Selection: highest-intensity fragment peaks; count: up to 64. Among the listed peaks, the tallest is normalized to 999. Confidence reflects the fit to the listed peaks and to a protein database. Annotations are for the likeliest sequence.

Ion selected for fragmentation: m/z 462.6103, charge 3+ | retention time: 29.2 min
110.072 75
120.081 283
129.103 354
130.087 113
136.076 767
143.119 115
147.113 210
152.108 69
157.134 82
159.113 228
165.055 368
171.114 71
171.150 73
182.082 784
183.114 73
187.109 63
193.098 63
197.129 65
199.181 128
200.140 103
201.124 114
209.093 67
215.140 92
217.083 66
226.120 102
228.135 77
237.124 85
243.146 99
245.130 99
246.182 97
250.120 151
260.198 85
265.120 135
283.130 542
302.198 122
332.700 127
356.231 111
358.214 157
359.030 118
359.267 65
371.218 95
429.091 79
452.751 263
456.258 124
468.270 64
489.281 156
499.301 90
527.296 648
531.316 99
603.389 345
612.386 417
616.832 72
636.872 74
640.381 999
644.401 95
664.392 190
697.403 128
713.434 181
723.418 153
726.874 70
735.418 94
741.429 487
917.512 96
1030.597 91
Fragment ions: 120.08 (imm F), 129.10 (y1-H2O), 130.09 (y1-NH3), 147.11 (y1), 200.14 (a2), 228.14 (b2), 246.18 (y2), 302.20 (y5^2+), 356.23 (b3), 359.27 (y3), 603.39 (y5), 636.87 (y11^2+), 917.51 (y8), 1030.60 (y9)
Ranking: {"INKIEGQPFLVK": "almost certain"}
Modifications: none
Formula: C65H108N16O17
Calculated mass: 1384.8078 Da
Order not fixed by the main ion series: E5-Q7, P8-F9

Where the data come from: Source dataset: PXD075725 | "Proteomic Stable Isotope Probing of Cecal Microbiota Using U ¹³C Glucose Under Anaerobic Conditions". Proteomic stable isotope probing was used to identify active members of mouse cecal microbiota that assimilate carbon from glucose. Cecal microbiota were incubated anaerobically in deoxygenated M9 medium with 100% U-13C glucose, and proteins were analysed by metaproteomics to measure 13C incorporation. Sample conditions: organism: mouse cecal microbiota; treatment: 100% U-13C glucose labelling; medium: deoxygenated M9 medium with 0.3 g/L sodium thioglycolate; setting: anaerobic incubation. The proteins had been digested by trypsin. Instrument: Orbitrap Fusion Lumos; fragmentation: HCD.